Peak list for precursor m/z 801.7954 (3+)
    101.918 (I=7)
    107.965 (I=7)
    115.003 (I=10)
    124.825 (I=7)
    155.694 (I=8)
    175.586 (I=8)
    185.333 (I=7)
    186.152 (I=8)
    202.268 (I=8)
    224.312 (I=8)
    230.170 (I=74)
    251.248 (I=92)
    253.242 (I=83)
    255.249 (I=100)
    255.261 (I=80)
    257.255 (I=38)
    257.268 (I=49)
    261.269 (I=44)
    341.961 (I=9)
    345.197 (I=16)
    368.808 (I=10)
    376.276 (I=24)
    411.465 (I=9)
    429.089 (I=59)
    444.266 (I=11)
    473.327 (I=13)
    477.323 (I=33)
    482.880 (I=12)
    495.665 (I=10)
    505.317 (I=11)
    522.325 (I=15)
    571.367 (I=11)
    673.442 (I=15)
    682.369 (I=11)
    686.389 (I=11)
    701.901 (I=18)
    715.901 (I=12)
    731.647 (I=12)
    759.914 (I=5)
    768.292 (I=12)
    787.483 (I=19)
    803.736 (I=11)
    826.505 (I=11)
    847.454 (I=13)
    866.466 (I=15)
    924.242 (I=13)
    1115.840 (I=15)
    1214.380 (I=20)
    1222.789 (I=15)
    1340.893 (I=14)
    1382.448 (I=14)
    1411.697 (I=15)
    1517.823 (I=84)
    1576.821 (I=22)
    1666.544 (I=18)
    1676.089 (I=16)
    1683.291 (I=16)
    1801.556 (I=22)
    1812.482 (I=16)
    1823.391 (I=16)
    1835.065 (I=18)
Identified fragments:
cleaved tag	230.170
b1	345.197
y1	376.276
b2	444.266
y2	477.323
b5(2+)	522.325
y4	673.442
b4	686.389
b8(2+)	701.901
y5	787.483
b9	1517.823
Proposed peptide: (tmt)-DVLEK(tmt)FPDDVNPVTK(tmt) (prob. 99%)
Modified residues: a TMT 6/10/11-plex tag on the N-terminus, a TMT 6/10/11-plex tag on K5 and a TMT 6/10/11-plex tag on K15
Monoisotopic mass: 2402.3666 Da
Precursor mass error: -0.9 ppm
Matched intensity: 23%
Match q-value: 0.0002
Order taken from the database: L3-E4, F6-D8, P12-V13

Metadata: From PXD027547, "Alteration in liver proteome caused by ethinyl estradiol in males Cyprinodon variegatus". Organism of origin: Cyprinodon variegatus. Sample conditions: run type: fraction series; material: liver; sex: male; TMT mix: 5 ethinyl estradiol 100 ng/L pools and 5 solvent control (DMSO) pools; time: 7 days exposure. For digestion, trypsin was used. Spectrometer: LTQ Orbitrap Elite.